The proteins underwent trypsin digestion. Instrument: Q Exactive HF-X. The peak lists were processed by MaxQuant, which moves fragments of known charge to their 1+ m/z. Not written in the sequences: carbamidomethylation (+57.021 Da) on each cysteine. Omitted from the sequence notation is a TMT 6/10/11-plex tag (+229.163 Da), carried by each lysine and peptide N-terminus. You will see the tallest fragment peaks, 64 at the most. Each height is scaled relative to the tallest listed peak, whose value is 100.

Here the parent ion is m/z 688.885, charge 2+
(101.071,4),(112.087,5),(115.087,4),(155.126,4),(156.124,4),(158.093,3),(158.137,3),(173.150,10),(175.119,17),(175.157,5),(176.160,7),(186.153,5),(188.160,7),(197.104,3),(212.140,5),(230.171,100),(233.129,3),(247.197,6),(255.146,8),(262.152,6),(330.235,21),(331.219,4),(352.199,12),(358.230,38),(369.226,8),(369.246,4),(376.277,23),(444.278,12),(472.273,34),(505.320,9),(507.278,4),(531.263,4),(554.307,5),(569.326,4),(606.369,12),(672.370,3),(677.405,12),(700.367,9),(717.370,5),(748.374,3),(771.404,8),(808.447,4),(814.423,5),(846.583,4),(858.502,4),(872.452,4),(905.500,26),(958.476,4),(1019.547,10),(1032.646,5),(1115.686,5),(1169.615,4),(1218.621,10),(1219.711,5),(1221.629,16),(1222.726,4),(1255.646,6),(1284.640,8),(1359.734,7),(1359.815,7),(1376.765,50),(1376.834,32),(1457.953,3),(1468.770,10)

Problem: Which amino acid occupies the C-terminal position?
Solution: Lysine (K)

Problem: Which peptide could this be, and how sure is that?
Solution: QNPMATEK
Probability: 0.99

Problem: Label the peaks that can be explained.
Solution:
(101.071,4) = Imm-Q,(112.087,5) = n/a,(115.087,4) = n/a,(155.126,4) = n/a,(156.124,4) = n/a,(158.093,3) = n/a,(158.137,3) = n/a,(173.150,10) = n/a,(175.119,17) = n/a,(175.157,5) = n/a,(176.160,7) = n/a,(186.153,5) = n/a,(188.160,7) = n/a,(197.104,3) = n/a,(212.140,5) = n/a,(230.171,100) = intact tag,(233.129,3) = n/a,(247.197,6) = n/a,(255.146,8) = n/a,(262.152,6) = n/a,(330.235,21) = a1,(331.219,4) = n/a,(352.199,12) = n/a,(358.230,38) = b1,(369.226,8) = n/a,(369.246,4) = n/a,(376.277,23) = y1,(444.278,12) = a2,(472.273,34) = b2,(505.320,9) = y2,(507.278,4) = n/a,(531.263,4) = n/a,(554.307,5) = n/a,(569.326,4) = b3,(606.369,12) = y3,(672.370,3) = a4,(677.405,12) = y4,(700.367,9) = b4,(717.370,5) = n/a,(748.374,3) = n/a,(771.404,8) = b5,(808.447,4) = y5,(814.423,5) = n/a,(846.583,4) = n/a,(858.502,4) = n/a,(872.452,4) = b6,(905.500,26) = y6,(958.476,4) = n/a,(1019.547,10) = y7,(1032.646,5) = n/a,(1115.686,5) = n/a,(1169.615,4) = n/a,(1218.621,10) = n/a,(1219.711,5) = n/a,(1221.629,16) = n/a,(1222.726,4) = n/a,(1255.646,6) = n/a,(1284.640,8) = n/a,(1359.734,7) = n/a,(1359.815,7) = n/a,(1376.765,50) = prec,(1376.834,32) = n/a,(1457.953,3) = n/a,(1468.770,10) = n/a

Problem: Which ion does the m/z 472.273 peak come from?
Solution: For m/z 472.273, the assignment is b2: the first 2 residues (QN), charge 1+.